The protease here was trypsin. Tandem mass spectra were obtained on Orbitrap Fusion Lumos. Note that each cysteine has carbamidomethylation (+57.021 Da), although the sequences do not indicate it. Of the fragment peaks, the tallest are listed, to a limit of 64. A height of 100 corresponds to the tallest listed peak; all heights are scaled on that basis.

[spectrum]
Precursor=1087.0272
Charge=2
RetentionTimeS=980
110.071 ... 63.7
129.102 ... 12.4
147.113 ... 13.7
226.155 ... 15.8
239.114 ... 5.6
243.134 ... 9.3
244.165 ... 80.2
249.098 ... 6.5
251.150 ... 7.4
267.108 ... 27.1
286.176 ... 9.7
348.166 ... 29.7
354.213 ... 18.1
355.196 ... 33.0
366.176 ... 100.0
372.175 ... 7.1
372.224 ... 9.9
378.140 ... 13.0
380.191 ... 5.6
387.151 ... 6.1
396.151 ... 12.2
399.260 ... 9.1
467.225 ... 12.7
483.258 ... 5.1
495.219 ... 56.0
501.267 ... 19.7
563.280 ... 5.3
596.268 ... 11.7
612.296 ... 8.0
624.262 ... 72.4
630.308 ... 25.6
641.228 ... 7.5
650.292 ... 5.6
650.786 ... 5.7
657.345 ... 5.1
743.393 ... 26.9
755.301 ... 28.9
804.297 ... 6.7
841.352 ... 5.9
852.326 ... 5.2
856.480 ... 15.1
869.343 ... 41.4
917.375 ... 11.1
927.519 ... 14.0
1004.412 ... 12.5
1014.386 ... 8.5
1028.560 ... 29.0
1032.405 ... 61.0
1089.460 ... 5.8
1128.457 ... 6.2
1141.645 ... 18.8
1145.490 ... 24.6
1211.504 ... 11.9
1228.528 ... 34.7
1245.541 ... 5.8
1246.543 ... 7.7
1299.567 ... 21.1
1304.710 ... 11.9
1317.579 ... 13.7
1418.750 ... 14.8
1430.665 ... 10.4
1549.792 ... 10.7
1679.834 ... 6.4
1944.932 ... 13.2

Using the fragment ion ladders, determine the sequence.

The precursor appears at m/z 1087.0272 with charge 2+; its neutral mass is 2172.040 Da.

y series | from C-terminus | start H2O + H+ (19.018):
y1 147.113: +128.095 = K
y2 244.165: +97.052 = P
y3 372.224: +128.059 = Q
y4 501.267: +129.043 = E
y5 630.308: +129.041 = E
y6 743.393: +113.085 = L/I
y7 856.480: +113.087 = L/I
y8 927.519: +71.039 = A
y9 1028.560: +101.041 = T
y10 1141.645: +113.085 = L/I
y11 1304.710: +163.065 = Y
y12 1418.750: +114.040 = N
y13 1549.792: +131.042 = M
y? 1944.932: +395.140 = an unassigned stretch
Spacing between the final y ion and MH+: 228.12 = a gap that could be D + L/I, or E + V

b ladder, read from the N-terminal end, beginning with a proton (1.007):
b? 366.176: +365.169 = an unassigned stretch
b? 495.219: +129.043 = E
b? 624.262: +129.043 = E
b? 755.301: +131.039 = M
b? 869.343: +114.042 = N
b? 1032.405: +163.062 = Y
b? 1145.490: +113.085 = L/I
b? 1246.543: +101.053 = T
b? 1317.579: +71.036 = A
b? 1430.665: +113.086 = L/I

Across the two ladders, b 366.176 to the complement of y 1944.932: 137.05 = H

That gives (228.12 Da)HEEMNYLTALLEEQPK; these steps do not settle the rest. L is written for L/I.

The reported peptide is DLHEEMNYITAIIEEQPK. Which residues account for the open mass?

The gap of 228.12 is DL, calculated 228.111.
Whole peptide: calculated 2172.041 Da, measured 2172.040.

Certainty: 0.99
Peak identities: Imm-H 110.071 | y1-H2O 129.102 | y1 147.113 | y2-H2O 226.155 | int. HE-CO 239.114 | int. IE 243.134 | y2 244.165 | int. HE-H2O 249.098 | int. LH 251.150 | int. HE 267.108 | int. ITA 286.176 | b3-H2O 348.166 | y3-H2O 354.213 | y3-NH3 355.196 | b3 366.176 | int. IEE 372.175 | y3 372.224 | int. HEE-H2O 378.140 | int. LHE 380.191 | int. EEQ 387.151 | int. HEE 396.151 | int. ITAI 399.260 | a4 467.225 | y4-H2O 483.258 | b4 495.219 | y4 501.267 | a5 596.268 | y5-H2O 612.296 | b5 624.262 | y5 630.308 | b11-H2O 2+ 650.292 | y6 743.393 | b6 755.301 | a7 841.352 | b7-NH3 852.326 | y7 856.480 | b7 869.343 | y8 927.519 | a8 1004.412 | y9 1028.560 | b8 1032.405 | b9-NH3 1128.457 | y10 1141.645 | b9 1145.490 | b10-H2O 1228.528 | b10 1246.543 | b11-H2O 1299.567 | y11 1304.710 | b11 1317.579 | y12 1418.750 | b12 1430.665 | y13 1549.792 | y16 1944.932